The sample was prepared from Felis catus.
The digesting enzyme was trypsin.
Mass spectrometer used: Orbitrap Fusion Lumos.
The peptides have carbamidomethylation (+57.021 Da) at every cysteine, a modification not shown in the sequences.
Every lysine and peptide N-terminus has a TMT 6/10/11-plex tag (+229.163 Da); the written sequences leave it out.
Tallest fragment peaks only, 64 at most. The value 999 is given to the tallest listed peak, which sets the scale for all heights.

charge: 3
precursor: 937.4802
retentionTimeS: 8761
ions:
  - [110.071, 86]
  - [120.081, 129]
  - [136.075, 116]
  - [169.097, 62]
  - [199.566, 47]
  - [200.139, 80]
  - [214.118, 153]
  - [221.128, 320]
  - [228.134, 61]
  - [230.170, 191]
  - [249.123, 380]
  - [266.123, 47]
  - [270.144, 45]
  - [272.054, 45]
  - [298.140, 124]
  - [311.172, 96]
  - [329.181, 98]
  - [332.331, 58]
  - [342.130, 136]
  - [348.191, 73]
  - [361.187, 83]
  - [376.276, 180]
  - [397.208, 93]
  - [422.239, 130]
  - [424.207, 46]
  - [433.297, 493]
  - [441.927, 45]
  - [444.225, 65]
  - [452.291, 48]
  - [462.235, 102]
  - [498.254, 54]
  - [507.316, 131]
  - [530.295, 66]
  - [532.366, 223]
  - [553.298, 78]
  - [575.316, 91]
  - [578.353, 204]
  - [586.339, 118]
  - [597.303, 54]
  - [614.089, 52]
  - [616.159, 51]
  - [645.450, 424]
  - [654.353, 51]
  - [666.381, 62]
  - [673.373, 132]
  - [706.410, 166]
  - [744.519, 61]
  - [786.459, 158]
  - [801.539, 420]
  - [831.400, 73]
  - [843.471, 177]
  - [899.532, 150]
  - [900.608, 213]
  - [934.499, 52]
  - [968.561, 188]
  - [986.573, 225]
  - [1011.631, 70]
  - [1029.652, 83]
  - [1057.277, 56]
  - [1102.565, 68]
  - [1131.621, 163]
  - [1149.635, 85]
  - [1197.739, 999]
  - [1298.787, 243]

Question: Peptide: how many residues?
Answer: Length: 20 residues.

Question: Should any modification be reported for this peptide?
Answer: No, none to report.

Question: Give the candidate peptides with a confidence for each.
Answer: NLESLLSYPEDFACVHQAMK
Match probability: 0.99

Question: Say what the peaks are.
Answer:
ion	m/z
y(1)	376.276
y(2)	507.316
y(3)	578.353
y(4)	706.410
y(5)	843.471
y(5) 2+	422.239
y(7)	1102.565
y(12) 2+	831.400
b(3)	586.339
b(4)	673.373
b(5)	786.459
b(6)	899.532
b(7)	986.573
b(8)	1149.635
b(7)-H2O	968.561
b(8)-H2O	1131.621
int PED	342.130
Imm-H	110.071
Imm-F	120.081
Imm-Y	136.075
cleaved tag	230.170

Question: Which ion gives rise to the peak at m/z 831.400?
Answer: The ion y(12) 2+ accounts for m/z 831.400: the last 12 residues (PEDFACVHQAMK), charge 2+.

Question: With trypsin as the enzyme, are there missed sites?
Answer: No site was missed.

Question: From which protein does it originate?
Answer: Serpin domain-containing protein (SERPING1, A0ABI7Y7Z6), residues 204 to 223.